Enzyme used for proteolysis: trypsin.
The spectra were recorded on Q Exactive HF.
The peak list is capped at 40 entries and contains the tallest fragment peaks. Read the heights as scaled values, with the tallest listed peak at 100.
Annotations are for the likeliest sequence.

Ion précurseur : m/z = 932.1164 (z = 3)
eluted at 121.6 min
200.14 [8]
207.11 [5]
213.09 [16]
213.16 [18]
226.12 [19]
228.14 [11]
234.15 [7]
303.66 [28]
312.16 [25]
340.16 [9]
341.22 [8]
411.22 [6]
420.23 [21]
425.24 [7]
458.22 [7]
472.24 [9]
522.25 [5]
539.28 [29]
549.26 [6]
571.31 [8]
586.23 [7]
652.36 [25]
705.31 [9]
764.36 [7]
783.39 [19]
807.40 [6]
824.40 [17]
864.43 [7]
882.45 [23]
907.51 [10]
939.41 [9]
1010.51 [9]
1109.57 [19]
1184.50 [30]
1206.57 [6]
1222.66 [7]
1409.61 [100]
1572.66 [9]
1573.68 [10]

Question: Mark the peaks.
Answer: int(IN-CO) = 200.14, int(PD) = 213.09, b2 = 213.16, int(PQ) = 226.12, int(IN) = 228.14, y2 = 234.15, int(DVP) = 312.16, int(PQN) = 340.16, int(VPDV) = 411.22, y3 = 420.23, int(PDVI) = 425.24, b5 = 472.24, int(PDVIN) = 539.28, y4 = 549.26, b6 = 571.31, int(PDVINI) = 652.36, y11^2+ = 705.31, b8 = 783.39, y6 = 824.40, b9-H2O = 864.43, b9 = 882.45, y7 = 939.41, b11 = 1109.57, y9 = 1184.50, b12 = 1222.66, y11 = 1409.61, y12 = 1572.66

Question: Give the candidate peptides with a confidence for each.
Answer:
* VLSGDVPDVINIYPQNMDFQEWSK [0.99]